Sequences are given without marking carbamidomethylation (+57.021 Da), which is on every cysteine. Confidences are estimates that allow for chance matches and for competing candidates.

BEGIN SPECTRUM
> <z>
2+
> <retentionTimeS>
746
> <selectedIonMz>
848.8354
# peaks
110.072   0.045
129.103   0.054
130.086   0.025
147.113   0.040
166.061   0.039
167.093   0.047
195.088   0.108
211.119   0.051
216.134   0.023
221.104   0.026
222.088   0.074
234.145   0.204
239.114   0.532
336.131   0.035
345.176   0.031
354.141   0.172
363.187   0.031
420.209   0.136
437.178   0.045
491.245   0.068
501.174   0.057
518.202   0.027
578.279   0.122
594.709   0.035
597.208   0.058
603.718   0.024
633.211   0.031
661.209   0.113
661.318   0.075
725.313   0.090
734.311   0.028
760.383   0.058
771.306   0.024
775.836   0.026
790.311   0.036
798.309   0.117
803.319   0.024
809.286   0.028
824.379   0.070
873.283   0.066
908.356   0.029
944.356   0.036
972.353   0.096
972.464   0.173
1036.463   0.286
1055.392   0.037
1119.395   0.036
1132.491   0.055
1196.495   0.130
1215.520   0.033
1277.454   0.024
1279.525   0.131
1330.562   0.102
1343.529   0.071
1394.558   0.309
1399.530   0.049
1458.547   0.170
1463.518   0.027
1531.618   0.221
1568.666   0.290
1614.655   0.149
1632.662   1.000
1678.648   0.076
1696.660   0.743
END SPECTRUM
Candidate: THDM[Oxidation]CPDVM[Oxidation]SAGESK (confidence 0.99)
Modifications: oxidation on M4 and oxidation on M9
Molecular formula: C65H105N19O28S3
Precursor error: +1.4 ppm
Intensity explained: 71%
Stretches of unproven order: P6-D7
Ions assigned:
147.11 → y1
234.15 → y2
363.19 → y3
420.21 → y4
491.25 → y5
578.28 → y6
725.31 → y7
824.38 → y8
1036.46 → y10
1196.50 → y11
1343.53 → y12
1458.55 → y13
798.31 → y14 2+
239.11 → b2
354.14 → b3
501.17 → b4
661.21 → b5
873.28 → b7
972.35 → b8
1119.40 → b9
603.72 → b10 2+
1277.45 → b11
1463.52 → b13
129.10 → y1-H2O
130.09 → y1-NH3
216.13 → y2-H2O
345.18 → y3-H2O
661.32 → y7-CH4SO
760.38 → y8-CH4SO
972.46 → y10-CH4SO
1132.49 → y11-CH4SO
1279.53 → y12-CH4SO
1394.56 → y13-CH4SO
1531.62 → y14-CH4SO
221.10 → b2-H2O
336.13 → b3-H2O
437.18 → b4-CH4SO
597.21 → b5-CH4SO
809.29 → b7-CH4SO
908.36 → b8-CH4SO
1055.39 → b9-CH4SO
594.71 → b10-H2O 2+
1399.53 → b13-CH4SO
211.12 → a2
633.21 → a5
944.36 → a8
1696.66 → precursor
110.07 → imm. H

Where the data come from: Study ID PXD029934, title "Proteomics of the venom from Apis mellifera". Origin (species): Apis mellifera. Proteo-transcriptomic and comparative genomic study of the origin of bee venom genes across hymenopteran genomes. This dataset holds a single shotgun proteomics run of crude honeybee venom used to validate transcriptome-predicted venom proteins. Sample details: material: crude venom. The enzyme used for digestion was trypsin. Data were collected on Q Exactive HF-X.